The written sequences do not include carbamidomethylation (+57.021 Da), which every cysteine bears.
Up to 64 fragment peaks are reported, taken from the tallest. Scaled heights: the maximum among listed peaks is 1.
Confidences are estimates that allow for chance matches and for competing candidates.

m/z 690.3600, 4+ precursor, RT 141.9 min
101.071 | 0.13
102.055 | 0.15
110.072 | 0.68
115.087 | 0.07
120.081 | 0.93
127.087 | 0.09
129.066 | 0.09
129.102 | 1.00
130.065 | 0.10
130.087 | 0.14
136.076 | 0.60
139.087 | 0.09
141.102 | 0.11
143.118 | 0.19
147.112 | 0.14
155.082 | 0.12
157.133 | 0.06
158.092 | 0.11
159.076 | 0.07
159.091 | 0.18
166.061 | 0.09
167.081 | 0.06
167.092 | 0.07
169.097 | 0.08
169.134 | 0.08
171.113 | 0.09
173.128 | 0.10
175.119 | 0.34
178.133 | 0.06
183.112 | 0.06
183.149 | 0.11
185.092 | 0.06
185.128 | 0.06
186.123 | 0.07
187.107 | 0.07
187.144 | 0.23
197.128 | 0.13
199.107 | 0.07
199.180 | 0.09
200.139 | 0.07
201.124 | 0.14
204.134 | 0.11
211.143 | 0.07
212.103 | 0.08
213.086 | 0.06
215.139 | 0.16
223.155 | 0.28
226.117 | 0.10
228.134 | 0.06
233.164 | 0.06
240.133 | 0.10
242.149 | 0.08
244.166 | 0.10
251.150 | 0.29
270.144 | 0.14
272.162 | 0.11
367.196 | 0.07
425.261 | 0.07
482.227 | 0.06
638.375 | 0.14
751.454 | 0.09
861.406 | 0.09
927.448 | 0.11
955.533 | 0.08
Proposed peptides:
1. HLPDNECIEKVEIAGPGFINVHLR via the M+1 peak (highly likely)
Modified residues: only the fixed ones; Formula: C122H193N35O36S; Monoisotopic mass: 2756.4068 Da; Protein match: Arginine--tRNA ligase, cytoplasmic (RARS1, P54136); Position in protein: 144-167; Protein's organism: Homo sapiens; Measured neutral mass: 2757.411 Da (M+1 peak)
Annotation: 120.08 (imm(F)) | 110.07 (imm(H)) | 175.12 (y1) | 251.15 (b2) | 223.16 (a2) | 102.06 (imm(E)) | 638.38 (y5) | 158.09 (y1-NH3) | 226.12 (internal-AGP) | 751.45 (y6) | 242.15 (internal-IAG) | 212.10 (internal-GPG) | 955.53 (y8) | 425.26 (y3)

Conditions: The sample derives from Homo sapiens. Experimental condition: strain: HUVEC (primary human umbilical vein endothelial cells); material: endothelial cells; extract: cytoplasmic protein fraction; treatment: untreated control; method: Q Exactive, data-dependent acquisition, label-free. Proteins were digested with trypsin. Note that fragmentation was by HCD.